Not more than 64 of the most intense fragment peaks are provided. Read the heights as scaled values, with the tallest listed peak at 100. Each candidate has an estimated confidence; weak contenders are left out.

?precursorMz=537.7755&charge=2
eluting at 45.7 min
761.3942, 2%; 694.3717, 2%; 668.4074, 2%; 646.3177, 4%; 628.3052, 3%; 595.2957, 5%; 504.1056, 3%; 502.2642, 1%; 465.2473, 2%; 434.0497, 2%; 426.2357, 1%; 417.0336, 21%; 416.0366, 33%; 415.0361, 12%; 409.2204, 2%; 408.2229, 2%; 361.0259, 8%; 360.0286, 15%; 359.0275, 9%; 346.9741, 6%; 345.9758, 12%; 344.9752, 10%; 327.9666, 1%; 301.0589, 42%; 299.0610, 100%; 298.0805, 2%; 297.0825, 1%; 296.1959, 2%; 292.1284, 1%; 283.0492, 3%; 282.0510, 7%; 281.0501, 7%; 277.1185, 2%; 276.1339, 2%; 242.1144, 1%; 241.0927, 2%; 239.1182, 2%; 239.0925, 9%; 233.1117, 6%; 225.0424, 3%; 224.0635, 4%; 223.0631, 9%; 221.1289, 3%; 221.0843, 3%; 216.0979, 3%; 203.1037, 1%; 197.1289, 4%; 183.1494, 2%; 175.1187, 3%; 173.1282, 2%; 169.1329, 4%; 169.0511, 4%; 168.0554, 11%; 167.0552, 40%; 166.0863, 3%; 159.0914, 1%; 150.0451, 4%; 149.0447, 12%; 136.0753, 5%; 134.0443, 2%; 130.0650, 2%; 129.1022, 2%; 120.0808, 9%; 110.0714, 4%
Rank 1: SGPLAGYPVVD
How sure: moderate, 70%
Next best: none close
Peaks accounted for:
134.0443,y(1)
233.1117,y(2)
242.1144,b(3)
426.2357,b(5)
646.3177,b(7)
408.2229,b(5)-H2O
465.2473,b(6)-H2O
628.3052,b(7)-H2O
136.0753,imm Y

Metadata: The digesting enzyme was trypsin. The fragmentation method was HCD, and the measurements were made on Q Exactive.